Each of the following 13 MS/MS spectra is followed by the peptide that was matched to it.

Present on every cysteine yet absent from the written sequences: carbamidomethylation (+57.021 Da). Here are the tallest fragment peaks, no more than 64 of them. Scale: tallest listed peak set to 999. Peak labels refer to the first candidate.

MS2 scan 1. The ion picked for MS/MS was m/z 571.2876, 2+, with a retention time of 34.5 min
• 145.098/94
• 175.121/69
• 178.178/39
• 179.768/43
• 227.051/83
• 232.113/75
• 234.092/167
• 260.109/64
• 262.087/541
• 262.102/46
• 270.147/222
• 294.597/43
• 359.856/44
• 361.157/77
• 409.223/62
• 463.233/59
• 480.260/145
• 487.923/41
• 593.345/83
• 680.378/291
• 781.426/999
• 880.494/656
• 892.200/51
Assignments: y1 +R at 175.121, y3 +AY at 409.223, y4 +A at 480.260, y5 +L at 593.345, y6 +S at 680.378, y7 +T at 781.426, y8 +V at 880.494, b2 +TC at 262.087, b3 +V at 361.157, y4-NH3 at 463.233, a2 at 234.092, CV-CO internal at 232.113, CV internal at 260.109
Putative IDs:
  TCVTSLAAYR [firm]

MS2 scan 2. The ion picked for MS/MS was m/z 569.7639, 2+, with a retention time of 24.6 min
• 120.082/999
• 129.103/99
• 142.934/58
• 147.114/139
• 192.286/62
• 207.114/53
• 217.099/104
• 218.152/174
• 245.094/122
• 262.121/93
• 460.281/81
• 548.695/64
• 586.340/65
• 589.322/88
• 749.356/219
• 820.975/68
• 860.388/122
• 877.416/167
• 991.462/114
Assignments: y1 +K at 147.114, y2 +A at 218.152, y4 +EL at 460.281, y5 +E at 589.322, y6 +C at 749.356, y7 +Q at 877.416, y8 +N at 991.462, b2 +FN at 262.121, y1-H2O at 129.103, y7-NH3 at 860.388, b2-NH3 at 245.094, Imm-F at 120.082
Putative IDs:
  FNQCEELAK [firm]

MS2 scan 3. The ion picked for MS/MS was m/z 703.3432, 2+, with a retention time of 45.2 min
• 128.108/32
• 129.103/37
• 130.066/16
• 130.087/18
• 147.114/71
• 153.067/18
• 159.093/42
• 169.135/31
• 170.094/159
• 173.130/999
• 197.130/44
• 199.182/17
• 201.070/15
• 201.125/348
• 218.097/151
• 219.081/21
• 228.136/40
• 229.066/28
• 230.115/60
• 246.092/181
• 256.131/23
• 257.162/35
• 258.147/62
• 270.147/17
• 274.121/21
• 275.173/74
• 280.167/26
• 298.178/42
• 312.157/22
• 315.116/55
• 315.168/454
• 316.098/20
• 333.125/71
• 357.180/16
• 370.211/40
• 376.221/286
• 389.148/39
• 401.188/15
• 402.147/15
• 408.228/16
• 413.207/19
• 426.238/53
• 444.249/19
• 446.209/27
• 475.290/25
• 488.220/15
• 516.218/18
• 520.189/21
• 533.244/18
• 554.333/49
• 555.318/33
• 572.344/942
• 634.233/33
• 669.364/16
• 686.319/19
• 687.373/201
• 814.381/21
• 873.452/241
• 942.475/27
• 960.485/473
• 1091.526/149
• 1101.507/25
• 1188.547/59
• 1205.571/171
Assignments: y1 +K at 147.114, y2 +Q at 275.173, y3 +T at 376.221, y4 +V at 475.290, y5 +P at 572.344, y6 +D at 687.373, y7 +W at 873.452, y8 +S at 960.485, y9 +M at 1091.526, y10 +N at 1205.571, b2 +SI at 201.125, b3 +N at 315.168, b4 +M at 446.209, b5 +S at 533.244, y1-H2O at 129.103, y1-NH3 at 130.087, y2-H2O at 257.162, y2-NH3 at 258.147, y5-H2O at 554.333, y5-NH3 at 555.318, y6-H2O at 669.364, y8-H2O at 942.475, y10-NH3 at 1188.547, b5-NH3 at 516.218, a2 at 173.130, PV-CO internal at 169.135, PV internal at 197.130, MS-H2O internal at 201.070, NM-CO internal at 218.097, MS internal at 219.081, IN internal at 228.136, TQ internal at 230.115, NM internal at 246.092, SW internal at 274.121, PVT-H2O internal at 280.167, PVT internal at 298.178, DPV internal at 312.157, NMS-H2O internal at 315.116, NMS internal at 333.125, SWD internal at 389.148, DPVT internal at 413.207, PVTQ internal at 426.238, MSWD internal at 520.189, Imm-W at 159.093
Putative IDs:
  SINMSWDPVTQK [firm]

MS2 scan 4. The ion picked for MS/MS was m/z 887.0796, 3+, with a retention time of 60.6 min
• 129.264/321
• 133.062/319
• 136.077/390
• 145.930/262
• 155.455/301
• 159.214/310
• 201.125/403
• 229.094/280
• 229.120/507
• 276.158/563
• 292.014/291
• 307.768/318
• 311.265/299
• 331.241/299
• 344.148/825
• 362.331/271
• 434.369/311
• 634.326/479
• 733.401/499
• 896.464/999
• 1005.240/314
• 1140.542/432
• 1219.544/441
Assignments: y2 +EK at 276.158, y5 +NMI at 634.326, y6 +V at 733.401, y7 +Y at 896.464, b2 +VE at 229.120, b3 +D at 344.148, a2 at 201.125, NN internal at 229.094, Imm-Y at 136.077
Putative IDs:
  VEDLGPEFGYDALNNEYVNMIEK [good]

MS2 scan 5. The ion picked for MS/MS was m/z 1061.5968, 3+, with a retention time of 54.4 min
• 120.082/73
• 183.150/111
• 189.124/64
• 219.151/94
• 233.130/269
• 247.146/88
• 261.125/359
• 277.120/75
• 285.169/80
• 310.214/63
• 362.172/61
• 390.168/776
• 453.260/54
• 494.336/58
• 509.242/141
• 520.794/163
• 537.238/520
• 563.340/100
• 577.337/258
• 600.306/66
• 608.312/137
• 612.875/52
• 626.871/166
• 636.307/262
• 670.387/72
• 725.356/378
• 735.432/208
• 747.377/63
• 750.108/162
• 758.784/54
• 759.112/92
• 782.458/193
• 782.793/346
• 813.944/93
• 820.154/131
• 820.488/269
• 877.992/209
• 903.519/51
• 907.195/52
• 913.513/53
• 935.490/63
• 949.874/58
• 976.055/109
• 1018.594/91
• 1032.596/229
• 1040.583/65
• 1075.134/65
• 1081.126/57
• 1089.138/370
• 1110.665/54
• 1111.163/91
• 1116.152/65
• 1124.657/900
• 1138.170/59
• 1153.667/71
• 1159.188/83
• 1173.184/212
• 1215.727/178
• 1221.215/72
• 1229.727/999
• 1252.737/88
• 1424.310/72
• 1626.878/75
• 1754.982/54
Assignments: y2 +VA at 189.124, y6 at 725.356, y8 +PI at 935.490, b2 +RQ at 285.169, b4 +PA at 453.260, b7 +GPK at 735.432, b9 +PA at 903.519, b10 +H at 1040.583, b10^2+ at 520.794, b11 +I at 1153.667, b11^2+ at 577.337, b12 +V at 1252.737, b12^2+ at 626.871, b13^2+ +S at 670.387, b16 +GTE at 1626.878, b16^2+ at 813.944, b17 +K at 1754.982, b17^2+ at 877.992, b19^2+ +PV at 976.055, b20^2+ +L at 1032.596, b21^2+ +L at 1089.138, b22^2+ +A at 1124.657, b23^2+ +P at 1173.184, b24^2+ +I at 1229.727, b27^2+ +PYE at 1424.310, y17-H2O^2+ at 913.513, b22-NH3^2+ at 1116.152, b24-NH3^2+ at 1221.215, FV-CO internal at 219.151, PY-CO internal at 233.130, FV internal at 247.146, PY internal at 261.125, EF internal at 277.120, PVL internal at 310.214, PYE internal at 390.168, PVLLA internal at 494.336, PYEF internal at 537.238, PIPYE internal at 600.306, PYEFV internal at 636.307, PIPYEF internal at 747.377, Imm-F at 120.082
Putative IDs:
  RQPAGPKPAHIVSGTEKPVLLAPIPYEFVA [firm]

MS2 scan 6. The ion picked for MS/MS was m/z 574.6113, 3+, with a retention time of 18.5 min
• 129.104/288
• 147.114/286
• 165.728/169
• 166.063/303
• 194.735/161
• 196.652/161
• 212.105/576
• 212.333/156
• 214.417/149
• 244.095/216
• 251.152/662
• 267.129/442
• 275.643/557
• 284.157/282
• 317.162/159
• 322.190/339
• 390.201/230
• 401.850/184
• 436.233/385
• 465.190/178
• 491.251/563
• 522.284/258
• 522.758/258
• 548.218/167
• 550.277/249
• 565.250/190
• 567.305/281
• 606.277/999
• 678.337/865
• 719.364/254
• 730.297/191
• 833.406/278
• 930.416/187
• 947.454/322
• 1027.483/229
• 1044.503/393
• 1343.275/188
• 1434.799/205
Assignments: y1 +K at 147.114, y3 +NE at 390.201, y4 +T at 491.251, y5 +D at 606.277, y6 +L at 719.364, y7 +N at 833.406, y8 +N at 947.454, y9 +P at 1044.503, y9^2+ at 522.758, b2 +IH at 251.152, b3 +A at 322.190, b4 +N at 436.233, b5 +N at 550.277, b5^2+ at 275.643, b6 +Q at 678.337, y1-H2O at 129.104, y8-NH3 at 930.416, y9-NH3 at 1027.483, b5-NH3^2+ at 267.129, a5 at 522.284, PN internal at 212.105, NE internal at 244.095
Putative IDs:
  IHANNQPNNLDTNEK [firm]

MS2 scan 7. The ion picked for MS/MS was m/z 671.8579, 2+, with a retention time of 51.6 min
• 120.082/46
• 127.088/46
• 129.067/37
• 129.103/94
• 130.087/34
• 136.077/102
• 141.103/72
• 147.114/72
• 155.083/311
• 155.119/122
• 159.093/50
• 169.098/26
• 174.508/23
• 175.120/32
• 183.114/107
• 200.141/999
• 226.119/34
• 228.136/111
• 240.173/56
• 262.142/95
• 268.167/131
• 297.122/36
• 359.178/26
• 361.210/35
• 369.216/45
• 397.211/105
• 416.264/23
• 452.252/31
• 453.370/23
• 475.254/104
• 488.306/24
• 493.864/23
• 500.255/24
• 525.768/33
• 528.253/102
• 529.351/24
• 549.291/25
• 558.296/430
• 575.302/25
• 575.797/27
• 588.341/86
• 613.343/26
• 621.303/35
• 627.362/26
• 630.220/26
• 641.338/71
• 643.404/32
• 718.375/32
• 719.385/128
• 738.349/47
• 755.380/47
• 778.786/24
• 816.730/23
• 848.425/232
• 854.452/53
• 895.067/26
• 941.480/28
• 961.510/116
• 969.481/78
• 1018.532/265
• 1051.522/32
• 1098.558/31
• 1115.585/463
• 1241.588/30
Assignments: y1 +K at 147.114, y2 +D at 262.142, y3 +V at 361.210, y4 +N at 475.254, y5 +L at 588.341, y6 +M at 719.385, y7 +E at 848.425, y8 +I at 961.510, y9 +G at 1018.532, y10 +P at 1115.585, y10^2+ at 558.296, b2 +NI at 228.136, b7 at 755.380, y1-H2O at 129.103, y1-NH3 at 130.087, y10-NH3 at 1098.558, y10-H2O^2+ at 549.291, b7-NH3 at 738.349, a2 at 200.141, PG-CO internal at 127.088, PG internal at 155.083, IPG internal at 268.167, MLN internal at 359.178, PGIE internal at 397.211, PGIEM internal at 528.253, PGIEML internal at 641.338
Putative IDs:
  NIPGIEMLNVDK [firm]

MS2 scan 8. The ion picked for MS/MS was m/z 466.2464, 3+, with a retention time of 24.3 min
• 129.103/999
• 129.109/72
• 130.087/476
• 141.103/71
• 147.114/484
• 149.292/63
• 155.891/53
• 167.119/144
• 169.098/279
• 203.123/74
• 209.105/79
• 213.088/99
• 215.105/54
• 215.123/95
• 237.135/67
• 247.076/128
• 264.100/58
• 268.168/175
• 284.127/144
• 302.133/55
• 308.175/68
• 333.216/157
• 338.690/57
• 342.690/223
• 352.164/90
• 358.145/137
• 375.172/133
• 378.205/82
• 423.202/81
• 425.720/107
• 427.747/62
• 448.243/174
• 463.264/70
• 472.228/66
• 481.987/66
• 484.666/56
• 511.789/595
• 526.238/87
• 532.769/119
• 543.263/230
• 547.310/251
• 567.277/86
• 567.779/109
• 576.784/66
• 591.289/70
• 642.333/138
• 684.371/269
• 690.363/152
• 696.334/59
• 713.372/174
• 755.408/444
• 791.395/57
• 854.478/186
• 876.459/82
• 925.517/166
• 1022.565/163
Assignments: y1 +K at 147.114, y3 +SV at 333.216, y4 +D at 448.243, y5 +V at 547.310, y6 +H at 684.371, y6^2+ at 342.690, y7 +A at 755.408, y7^2+ at 378.205, y8 +V at 854.478, y8^2+ at 427.747, y9 +A at 925.517, y9^2+ at 463.264, y10 +P at 1022.565, y10^2+ at 511.789, b3 +KMD at 375.172, b4 +P at 472.228, b5 +A at 543.263, b6 +V at 642.333, b7 +A at 713.372, b8^2+ +H at 425.720, b10^2+ +VD at 532.769, y1-H2O at 129.103, y1-NH3 at 130.087, b3-NH3 at 358.145, b5-NH3 at 526.238, b7-NH3 at 696.334, b11-H2O^2+ at 567.277, PA-CO internal at 141.103, PA internal at 169.098, AH internal at 209.105, DP internal at 213.088, VD internal at 215.105, HV internal at 237.135, MD internal at 247.076, PAV internal at 268.168, DPA internal at 284.127, VAH internal at 308.175, HVD internal at 352.164, AHVD internal at 423.202, b11-H2O^2+ M+1 at 567.779
Putative IDs:
  KMDPAVAHVDSVK [firm]

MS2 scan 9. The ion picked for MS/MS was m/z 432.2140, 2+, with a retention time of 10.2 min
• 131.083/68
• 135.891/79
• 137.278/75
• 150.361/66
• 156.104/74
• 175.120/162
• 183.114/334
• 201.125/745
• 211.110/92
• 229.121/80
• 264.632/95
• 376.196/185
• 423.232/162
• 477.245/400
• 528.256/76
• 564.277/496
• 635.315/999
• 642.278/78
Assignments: y1 +R at 175.120, y3 +SN at 376.196, y4 +T at 477.245, y5 +S at 564.277, y6 +A at 635.315, b2 +EV at 229.121, b2-H2O at 211.110, a2 at 201.125
Putative IDs:
  EVASTSNR [firm]

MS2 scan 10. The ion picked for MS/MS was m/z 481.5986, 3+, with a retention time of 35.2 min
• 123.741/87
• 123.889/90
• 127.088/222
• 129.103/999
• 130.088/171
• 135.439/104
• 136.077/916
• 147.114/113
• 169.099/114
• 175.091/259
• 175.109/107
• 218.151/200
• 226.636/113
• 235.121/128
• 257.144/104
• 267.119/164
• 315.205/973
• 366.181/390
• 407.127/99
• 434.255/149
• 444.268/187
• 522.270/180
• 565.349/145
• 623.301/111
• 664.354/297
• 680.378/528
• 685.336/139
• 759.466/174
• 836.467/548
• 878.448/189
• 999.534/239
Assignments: y1 +K at 147.114, y2 +A at 218.151, y3 +P at 315.205, y4^2+ +H at 226.636, y5 +L at 565.349, y6 +D at 680.378, y8 +GV at 836.467, y9 +Y at 999.534, b4 at 444.268, b6 +YG at 664.354, b8 +VD at 878.448, y1-H2O at 129.103, y1-NH3 at 130.088, y4-H2O at 434.255, PA internal at 169.099, HP internal at 235.121, DLH internal at 366.181, Imm-Y at 136.077
Putative IDs:
  KLAMYGVDLHPAK [firm]

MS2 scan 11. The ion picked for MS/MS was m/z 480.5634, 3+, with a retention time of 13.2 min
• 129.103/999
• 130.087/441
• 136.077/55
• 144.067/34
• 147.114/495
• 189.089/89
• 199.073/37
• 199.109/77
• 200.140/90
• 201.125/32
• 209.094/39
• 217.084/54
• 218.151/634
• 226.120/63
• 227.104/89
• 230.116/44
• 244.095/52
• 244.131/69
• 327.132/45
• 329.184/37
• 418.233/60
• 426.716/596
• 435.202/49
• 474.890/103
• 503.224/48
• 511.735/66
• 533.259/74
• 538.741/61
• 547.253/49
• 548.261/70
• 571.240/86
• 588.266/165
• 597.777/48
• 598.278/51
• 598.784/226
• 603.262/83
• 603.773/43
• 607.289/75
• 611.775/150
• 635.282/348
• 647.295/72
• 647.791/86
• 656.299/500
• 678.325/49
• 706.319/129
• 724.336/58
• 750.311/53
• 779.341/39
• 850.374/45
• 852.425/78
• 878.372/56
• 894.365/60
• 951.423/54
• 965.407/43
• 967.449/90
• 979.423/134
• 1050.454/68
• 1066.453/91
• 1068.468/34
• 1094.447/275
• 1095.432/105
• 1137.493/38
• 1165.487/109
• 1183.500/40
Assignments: y1 +K at 147.114, y2 +A at 218.151, y4 +AE at 418.233, y5 +D at 533.259, y7 +YR at 852.425, y7^2+ at 426.716, y8 +D at 967.449, y9^2+ +Q at 548.261, y10^2+ +T at 598.784, y11^2+ +D at 656.299, b2 +KD at 244.131, b5 +TQD at 588.266, b8^2+ +YRD at 511.735, b9^2+ +A at 547.253, b10^2+ +E at 611.775, b11^2+ +A at 647.295, y1-H2O at 129.103, y1-NH3 at 130.087, y2-H2O at 200.140, y2-NH3 at 201.125, y3-H2O at 329.184, y11-NH3^2+ at 647.791, b2-H2O at 226.120, b2-NH3 at 227.104, b5-NH3 at 571.240, b8-NH3^2+ at 503.224, b9-NH3^2+ at 538.741, b10-NH3^2+ at 603.262, precursor-NH3^3+ at 474.890, DT-CO internal at 189.089, DT-H2O internal at 199.073, DT internal at 217.084, TQ internal at 230.116, QD internal at 244.095, DYR internal at 435.202, Imm-Y at 136.077
Putative IDs:
  KDTQDYRDAEAK [firm]

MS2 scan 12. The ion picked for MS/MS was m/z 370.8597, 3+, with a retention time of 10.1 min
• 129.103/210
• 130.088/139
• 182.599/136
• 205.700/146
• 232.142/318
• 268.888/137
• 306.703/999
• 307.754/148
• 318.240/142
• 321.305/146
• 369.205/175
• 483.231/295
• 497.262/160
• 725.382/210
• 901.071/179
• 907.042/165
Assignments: y2 +GR at 232.142, y3 +H at 369.205, y4 +Q at 497.262, y6 +ID at 725.382, y8-NH3^2+ at 483.231
Putative IDs:
  KQEIDQHGR [firm]

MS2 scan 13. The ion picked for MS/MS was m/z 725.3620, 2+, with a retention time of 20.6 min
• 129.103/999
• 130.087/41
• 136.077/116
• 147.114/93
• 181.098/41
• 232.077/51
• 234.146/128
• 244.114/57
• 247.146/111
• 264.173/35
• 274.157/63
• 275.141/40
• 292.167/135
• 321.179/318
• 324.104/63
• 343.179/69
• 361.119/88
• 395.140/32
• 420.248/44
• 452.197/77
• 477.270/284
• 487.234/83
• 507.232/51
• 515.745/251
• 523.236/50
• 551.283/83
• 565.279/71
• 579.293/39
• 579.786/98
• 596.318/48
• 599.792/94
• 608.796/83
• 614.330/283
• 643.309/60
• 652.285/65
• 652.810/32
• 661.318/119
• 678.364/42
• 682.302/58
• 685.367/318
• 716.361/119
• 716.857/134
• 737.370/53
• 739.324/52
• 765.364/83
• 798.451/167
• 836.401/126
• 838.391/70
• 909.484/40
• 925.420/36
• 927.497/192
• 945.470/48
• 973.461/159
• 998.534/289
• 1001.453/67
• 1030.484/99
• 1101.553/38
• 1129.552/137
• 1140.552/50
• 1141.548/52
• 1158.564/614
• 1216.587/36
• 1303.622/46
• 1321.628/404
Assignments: y1 +K at 147.114, y2 +S at 234.146, y3 +S at 321.179, y4 +V at 420.248, y5 +G at 477.270, y6 +H at 614.330, y7 +A at 685.367, y8 +I at 798.451, y9 +E at 927.497, y10 +A at 998.534, y11 +C at 1158.564, y11^2+ at 579.786, y12 +Y at 1321.628, y12^2+ at 661.318, b2 +KY at 292.167, b3 +C at 452.197, b4 +A at 523.236, b5 +E at 652.285, b6 +I at 765.364, b7 +A at 836.401, b8 +H at 973.461, b8^2+ at 487.234, b9 +G at 1030.484, b9^2+ at 515.745, b10 +V at 1129.552, b10^2+ at 565.279, b11 +S at 1216.587, b11^2+ at 608.796, b12 +S at 1303.622, y1-H2O at 129.103, y1-NH3 at 130.087, y6-H2O at 596.318, y9-H2O at 909.484, y11-H2O at 1140.552, y12-NH3^2+ at 652.810, b2-H2O at 274.157, b2-NH3 at 275.141, b9-NH3^2+ at 507.232, b11-H2O^2+ at 599.792, b12-H2O^2+ at 643.309, a2 at 264.173, a6 at 737.370, a8 at 945.470, a10 at 1101.553, precursor-H2O^2+ at 716.361, precursor-NH3^2+ at 716.857, CA internal at 232.077, YC internal at 324.104, CAE internal at 361.119, YCA internal at 395.140, Imm-Y at 136.077, y11-H2O M+1 at 1141.548
Putative IDs:
  KYCAEIAHGVSSK [firm]

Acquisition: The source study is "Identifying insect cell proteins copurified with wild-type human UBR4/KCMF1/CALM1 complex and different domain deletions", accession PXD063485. The sample was taken from Trichoplusia ni. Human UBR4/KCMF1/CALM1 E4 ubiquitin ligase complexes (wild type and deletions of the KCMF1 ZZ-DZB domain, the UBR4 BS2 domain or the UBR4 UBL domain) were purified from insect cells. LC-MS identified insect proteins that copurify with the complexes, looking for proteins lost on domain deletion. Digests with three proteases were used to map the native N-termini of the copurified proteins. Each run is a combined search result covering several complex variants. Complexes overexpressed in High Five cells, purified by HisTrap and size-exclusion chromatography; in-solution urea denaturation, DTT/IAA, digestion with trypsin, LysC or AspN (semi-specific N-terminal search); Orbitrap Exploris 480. Sample details: strain: High Five cells; material: purified recombinant human UBR4/KCMF1/CALM1 complex with copurified insect proteins; extract: HisTrap affinity and size-exclusion purification. Proteins were cut into peptides with trypsin. The spectra come from Orbitrap Exploris 480, and fragmentation was by HCD.